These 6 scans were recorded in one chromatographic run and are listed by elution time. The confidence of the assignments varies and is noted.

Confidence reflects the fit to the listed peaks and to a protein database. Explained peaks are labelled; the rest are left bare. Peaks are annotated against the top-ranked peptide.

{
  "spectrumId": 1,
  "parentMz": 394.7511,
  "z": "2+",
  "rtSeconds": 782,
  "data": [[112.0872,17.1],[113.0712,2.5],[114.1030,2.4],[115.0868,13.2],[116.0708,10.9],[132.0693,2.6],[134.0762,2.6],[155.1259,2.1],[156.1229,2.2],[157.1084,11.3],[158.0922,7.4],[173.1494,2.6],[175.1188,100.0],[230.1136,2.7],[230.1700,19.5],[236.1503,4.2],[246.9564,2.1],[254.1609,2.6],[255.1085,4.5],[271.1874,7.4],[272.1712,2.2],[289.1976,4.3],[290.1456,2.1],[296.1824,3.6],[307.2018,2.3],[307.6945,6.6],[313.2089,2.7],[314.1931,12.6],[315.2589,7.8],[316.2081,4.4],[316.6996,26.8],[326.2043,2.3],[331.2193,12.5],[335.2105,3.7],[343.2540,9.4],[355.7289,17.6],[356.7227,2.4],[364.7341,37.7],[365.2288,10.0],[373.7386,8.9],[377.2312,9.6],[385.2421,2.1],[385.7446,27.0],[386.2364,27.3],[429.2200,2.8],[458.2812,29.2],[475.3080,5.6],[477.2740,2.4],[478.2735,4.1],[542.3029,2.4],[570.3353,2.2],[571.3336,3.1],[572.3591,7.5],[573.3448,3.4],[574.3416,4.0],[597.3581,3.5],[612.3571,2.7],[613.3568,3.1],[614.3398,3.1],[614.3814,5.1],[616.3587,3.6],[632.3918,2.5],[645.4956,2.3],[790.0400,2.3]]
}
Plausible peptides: no confident match

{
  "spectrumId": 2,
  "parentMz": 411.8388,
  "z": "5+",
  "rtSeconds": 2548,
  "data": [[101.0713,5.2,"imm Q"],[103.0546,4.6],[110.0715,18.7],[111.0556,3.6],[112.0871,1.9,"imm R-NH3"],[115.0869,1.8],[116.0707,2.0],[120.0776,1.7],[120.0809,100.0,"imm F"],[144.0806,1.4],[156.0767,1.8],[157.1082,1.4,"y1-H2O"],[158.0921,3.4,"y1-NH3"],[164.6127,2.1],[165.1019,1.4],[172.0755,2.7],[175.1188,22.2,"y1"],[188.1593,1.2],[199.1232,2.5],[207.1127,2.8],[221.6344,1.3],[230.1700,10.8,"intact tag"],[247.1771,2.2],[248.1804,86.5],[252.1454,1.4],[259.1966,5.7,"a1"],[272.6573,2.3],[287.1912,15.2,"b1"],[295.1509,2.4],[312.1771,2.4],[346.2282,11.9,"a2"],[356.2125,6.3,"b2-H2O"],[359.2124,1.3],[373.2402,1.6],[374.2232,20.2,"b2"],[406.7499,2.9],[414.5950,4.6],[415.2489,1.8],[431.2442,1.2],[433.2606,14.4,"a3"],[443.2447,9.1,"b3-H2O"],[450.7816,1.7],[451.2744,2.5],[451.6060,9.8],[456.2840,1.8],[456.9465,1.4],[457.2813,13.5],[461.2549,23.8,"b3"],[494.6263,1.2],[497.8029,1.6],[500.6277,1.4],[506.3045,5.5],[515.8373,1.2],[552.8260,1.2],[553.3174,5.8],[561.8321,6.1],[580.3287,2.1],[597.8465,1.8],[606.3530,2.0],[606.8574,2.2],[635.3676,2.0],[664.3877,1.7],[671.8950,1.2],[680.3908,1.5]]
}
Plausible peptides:
1. [TMT6plex]-GSSRMLSLRFFLQQR	unlikely, 25%

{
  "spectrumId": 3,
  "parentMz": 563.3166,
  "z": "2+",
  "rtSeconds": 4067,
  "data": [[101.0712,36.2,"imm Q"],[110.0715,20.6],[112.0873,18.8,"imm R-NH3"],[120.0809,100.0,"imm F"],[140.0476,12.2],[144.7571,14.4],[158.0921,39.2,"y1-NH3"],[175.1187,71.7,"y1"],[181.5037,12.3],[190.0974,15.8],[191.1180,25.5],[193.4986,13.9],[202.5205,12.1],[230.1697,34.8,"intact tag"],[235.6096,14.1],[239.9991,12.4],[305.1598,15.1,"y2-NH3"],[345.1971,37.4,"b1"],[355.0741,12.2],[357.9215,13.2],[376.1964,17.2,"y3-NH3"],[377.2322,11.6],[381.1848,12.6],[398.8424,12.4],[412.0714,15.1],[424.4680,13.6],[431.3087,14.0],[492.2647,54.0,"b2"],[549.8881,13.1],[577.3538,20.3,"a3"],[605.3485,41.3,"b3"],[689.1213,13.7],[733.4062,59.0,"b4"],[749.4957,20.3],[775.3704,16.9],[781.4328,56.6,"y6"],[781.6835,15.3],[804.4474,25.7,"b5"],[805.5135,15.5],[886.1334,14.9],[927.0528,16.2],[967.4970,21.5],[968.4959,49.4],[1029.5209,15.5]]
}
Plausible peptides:
1. [TMT6plex]-DFLQAFR	probable, 85%
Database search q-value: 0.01
Taxon: Oryctolagus cuniculus

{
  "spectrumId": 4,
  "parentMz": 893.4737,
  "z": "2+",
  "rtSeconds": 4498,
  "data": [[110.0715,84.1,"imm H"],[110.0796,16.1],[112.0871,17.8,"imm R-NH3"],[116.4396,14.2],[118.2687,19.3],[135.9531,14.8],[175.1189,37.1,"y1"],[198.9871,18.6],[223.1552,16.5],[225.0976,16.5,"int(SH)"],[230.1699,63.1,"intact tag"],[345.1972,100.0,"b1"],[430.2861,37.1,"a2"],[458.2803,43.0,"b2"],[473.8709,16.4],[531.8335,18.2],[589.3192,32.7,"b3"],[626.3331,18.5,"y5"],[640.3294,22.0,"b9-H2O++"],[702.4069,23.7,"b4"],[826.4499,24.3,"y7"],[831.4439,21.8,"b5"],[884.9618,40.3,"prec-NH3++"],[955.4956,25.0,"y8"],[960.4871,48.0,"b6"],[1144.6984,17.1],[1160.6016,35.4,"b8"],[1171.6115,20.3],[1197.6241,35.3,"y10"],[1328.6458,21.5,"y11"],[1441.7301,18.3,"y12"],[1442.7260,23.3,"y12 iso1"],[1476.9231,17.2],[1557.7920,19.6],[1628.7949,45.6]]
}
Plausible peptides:
1. [TMT6plex]-DIMLEELSHLSNR	confident, 99%
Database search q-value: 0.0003
Taxon: Oryctolagus cuniculus

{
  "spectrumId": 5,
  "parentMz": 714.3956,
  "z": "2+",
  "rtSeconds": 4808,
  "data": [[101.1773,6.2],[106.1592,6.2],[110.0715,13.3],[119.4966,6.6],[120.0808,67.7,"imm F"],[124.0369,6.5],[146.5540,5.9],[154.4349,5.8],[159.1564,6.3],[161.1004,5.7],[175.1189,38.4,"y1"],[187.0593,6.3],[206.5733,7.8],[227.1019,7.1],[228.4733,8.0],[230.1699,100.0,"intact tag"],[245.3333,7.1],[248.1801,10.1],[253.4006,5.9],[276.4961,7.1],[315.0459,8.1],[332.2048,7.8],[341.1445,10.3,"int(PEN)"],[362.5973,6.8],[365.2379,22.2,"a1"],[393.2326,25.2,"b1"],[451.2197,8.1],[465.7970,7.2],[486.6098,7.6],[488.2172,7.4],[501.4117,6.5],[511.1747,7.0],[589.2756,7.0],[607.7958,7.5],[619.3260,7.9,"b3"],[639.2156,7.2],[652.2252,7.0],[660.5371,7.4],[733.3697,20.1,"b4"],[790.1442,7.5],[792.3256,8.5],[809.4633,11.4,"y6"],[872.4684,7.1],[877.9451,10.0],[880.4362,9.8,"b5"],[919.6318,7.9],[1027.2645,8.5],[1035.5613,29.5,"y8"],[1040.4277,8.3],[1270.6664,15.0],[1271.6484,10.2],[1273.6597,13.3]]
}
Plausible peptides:
1. [TMT6plex]-YPENFFLLR	possible, 50%

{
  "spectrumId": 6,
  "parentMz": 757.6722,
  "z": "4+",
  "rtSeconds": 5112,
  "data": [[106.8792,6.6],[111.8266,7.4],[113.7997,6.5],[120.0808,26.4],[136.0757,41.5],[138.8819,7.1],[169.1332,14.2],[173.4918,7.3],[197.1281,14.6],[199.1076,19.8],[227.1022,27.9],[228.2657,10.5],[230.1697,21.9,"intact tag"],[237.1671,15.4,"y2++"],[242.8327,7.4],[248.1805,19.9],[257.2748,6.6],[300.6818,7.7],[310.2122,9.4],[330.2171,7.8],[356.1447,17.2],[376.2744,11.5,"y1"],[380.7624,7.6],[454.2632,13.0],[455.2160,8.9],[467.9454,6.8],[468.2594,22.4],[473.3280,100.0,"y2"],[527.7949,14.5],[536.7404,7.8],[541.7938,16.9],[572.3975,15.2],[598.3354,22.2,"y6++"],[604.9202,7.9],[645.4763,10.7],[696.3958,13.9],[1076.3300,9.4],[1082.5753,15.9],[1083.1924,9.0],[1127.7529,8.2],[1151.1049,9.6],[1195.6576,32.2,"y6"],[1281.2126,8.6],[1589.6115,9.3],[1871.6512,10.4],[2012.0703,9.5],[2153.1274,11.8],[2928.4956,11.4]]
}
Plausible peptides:
1. [TMT6plex]-QLEASEK[TMT6plex]QMMVVC[Methylthio]K[TMT6plex]ESPK[TMT6plex]	possible, 60%

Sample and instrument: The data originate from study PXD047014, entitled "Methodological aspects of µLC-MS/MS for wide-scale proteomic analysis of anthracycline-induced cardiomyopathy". Taxon: Oryctolagus cuniculus. Recorded for this sample: strain: New Zealand White; material: left ventricular myocardium; tmt channels: daunorubicin-treated and saline control, 3 animals each. Digestion: trypsin. Instrument and fragmentation method: Q Exactive, HCD.